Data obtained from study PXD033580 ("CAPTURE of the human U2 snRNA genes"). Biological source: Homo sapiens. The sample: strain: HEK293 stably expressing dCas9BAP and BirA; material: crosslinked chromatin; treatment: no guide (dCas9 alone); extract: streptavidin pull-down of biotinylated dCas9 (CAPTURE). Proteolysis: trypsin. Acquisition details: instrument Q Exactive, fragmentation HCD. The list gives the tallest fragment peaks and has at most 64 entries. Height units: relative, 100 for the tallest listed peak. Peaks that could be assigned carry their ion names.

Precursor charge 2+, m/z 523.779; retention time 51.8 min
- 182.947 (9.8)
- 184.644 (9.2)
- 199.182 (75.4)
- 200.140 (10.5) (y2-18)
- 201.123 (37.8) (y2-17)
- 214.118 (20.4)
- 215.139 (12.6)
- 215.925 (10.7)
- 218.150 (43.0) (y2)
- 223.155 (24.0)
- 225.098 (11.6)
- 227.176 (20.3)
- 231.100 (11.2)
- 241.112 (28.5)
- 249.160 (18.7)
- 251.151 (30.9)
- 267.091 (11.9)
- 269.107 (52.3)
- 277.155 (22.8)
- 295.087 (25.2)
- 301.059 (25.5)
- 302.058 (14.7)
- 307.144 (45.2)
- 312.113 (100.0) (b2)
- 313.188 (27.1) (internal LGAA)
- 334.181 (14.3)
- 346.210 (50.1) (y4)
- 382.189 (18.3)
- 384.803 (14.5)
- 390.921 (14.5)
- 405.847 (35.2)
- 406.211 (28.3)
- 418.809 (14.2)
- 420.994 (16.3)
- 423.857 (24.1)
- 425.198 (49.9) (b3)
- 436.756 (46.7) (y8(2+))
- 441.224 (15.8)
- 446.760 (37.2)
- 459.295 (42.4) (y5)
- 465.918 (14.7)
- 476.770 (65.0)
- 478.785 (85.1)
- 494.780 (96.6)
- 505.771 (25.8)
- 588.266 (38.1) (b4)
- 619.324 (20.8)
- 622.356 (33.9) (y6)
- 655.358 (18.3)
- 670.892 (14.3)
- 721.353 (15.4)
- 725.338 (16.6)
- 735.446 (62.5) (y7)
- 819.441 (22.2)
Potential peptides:
1) (carb)-MHLYLGAAK - 90%
Modifications: carbamylation on the N-terminus | Molecular formula: C47H75N13O12S | Share of listed intensity explained: 33% | Bonds covered: 6 of 8 | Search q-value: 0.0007 | Neutral mass: 1045.543 Da